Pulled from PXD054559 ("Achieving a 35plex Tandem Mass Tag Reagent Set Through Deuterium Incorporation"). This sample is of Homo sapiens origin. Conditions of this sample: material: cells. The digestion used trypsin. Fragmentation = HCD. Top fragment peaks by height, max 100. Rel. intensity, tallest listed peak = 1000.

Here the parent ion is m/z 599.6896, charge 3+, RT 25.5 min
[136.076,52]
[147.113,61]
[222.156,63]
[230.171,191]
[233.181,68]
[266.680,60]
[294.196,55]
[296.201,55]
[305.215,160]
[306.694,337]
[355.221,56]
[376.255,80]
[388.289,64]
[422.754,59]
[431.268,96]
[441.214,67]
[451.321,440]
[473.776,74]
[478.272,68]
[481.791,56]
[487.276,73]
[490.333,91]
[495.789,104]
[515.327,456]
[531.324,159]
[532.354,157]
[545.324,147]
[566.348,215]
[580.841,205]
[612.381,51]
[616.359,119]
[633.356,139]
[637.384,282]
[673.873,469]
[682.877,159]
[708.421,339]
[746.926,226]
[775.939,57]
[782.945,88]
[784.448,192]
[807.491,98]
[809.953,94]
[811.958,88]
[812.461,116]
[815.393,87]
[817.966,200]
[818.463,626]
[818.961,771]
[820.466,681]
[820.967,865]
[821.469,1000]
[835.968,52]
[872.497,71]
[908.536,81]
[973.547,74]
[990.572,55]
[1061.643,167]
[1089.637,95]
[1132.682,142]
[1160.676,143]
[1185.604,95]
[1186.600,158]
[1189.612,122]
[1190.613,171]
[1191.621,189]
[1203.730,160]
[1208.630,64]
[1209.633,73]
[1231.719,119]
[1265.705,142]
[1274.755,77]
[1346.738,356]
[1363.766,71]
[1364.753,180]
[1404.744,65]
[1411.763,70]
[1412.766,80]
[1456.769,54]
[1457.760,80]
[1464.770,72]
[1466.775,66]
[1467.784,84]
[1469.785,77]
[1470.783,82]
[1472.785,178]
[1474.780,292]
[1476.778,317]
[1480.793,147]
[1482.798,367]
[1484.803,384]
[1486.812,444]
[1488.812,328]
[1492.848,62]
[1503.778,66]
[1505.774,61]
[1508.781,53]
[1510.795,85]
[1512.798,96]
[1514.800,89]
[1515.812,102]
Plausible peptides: {"(+304.21)-ARPPYTVAADK(+304.21)": "99%"}
PTMs: a TMTpro tag on the N-terminus and a TMTpro tag on K11 | Molecular formula: C69[13C]14H135N17[15N]4O22 | From protein: tRNA endonuclease ANKZF1 (ANKZF1, Q9H8Y5) | Protein's organism: Homo sapiens | Observed mass: 1796.047 Da | Residues the ladder does not order: P3-Y5
Peak identities: 136.08 -> Y immonium | 266.68 -> b2++ | 305.22 -> whole tag | 306.69 -> b3-NH3++ | 355.22 -> b4-NH3++ | 376.26 -> b1 | 451.32 -> y1 | 487.28 -> b6-NH3++ | 495.79 -> b6++ | 515.33 -> b2-NH3 | 532.35 -> b2 | 545.32 -> b7++ | 566.35 -> y2 | 580.84 -> b8++ | 612.38 -> b3-NH3 | 616.36 -> b9++ | 633.36 -> y9++ | 637.38 -> y3 | 673.87 -> b10++ | 708.42 -> y4 | 807.49 -> y5 | 872.50 -> b5-NH3 | 908.54 -> y6 | 973.55 -> b6-NH3 | 990.57 -> b6 | 1061.64 -> a7 | 1089.64 -> b7 | 1132.68 -> a8 | 1160.68 -> b8 | 1231.72 -> b9 | 1265.71 -> y9 | 1346.74 -> b10